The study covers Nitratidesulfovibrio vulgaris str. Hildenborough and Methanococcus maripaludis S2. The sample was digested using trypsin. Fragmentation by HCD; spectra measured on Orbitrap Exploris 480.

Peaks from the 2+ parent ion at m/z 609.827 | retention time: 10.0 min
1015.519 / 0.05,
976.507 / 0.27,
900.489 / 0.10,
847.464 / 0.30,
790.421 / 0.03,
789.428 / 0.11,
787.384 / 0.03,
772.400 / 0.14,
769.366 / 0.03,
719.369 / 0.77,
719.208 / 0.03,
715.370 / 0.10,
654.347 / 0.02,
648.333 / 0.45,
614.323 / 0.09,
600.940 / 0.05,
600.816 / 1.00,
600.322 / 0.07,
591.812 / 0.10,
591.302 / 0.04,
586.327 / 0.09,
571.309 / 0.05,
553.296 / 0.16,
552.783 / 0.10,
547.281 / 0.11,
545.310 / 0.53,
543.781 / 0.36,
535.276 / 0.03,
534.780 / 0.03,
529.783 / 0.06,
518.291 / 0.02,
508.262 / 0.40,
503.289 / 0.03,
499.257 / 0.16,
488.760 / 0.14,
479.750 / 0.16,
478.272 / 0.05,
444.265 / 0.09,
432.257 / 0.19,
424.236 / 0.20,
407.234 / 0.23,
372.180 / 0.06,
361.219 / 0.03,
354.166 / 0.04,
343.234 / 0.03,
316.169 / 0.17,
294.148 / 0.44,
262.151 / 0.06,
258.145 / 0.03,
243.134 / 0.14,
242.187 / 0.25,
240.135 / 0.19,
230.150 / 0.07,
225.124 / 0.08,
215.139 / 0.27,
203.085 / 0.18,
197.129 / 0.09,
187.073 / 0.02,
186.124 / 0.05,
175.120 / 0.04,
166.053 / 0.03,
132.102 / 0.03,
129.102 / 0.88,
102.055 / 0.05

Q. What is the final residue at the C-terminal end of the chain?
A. Arginine, i.e. R.

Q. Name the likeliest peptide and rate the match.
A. ELEKATDAVSR, probability 90%

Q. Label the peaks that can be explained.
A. a(1) 102.055 | y(1) 175.120 | DA internal 187.073 | a(2) 215.139 | b(2)-H2O 225.124 | EK-CO internal 230.150 | EK-H2O internal 240.135 | b(2) 243.134 | EK internal 258.145 | y(2) 262.151 | b(3)-H2O 354.166 | y(3) 361.219 | b(3) 372.180 | y(8)^2 424.236 | y(4) 432.257 | y(9)-H2O^2 479.750 | y(9)^2 488.760 | y(5) 547.281 | b(5)-H2O 553.296 | b(5) 571.309 | parent-H2O^2 600.816 | y(6) 648.333 | b(6)-H2O 654.347 | y(7) 719.369 | b(7) 787.384 | y(8) 847.464 | y(9) 976.507

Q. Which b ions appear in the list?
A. b2, b3, b5 and b7.

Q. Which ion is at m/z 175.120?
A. That peak, m/z 175.120, is y(1): the last residue (R), charge 1+.

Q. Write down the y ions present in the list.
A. y1, y2, y3, y4, y5, y6, y7, y8 and y9.

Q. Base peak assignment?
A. The ion at m/z 600.816 is parent-H2O^2, corresponding to the whole peptide after loss of water.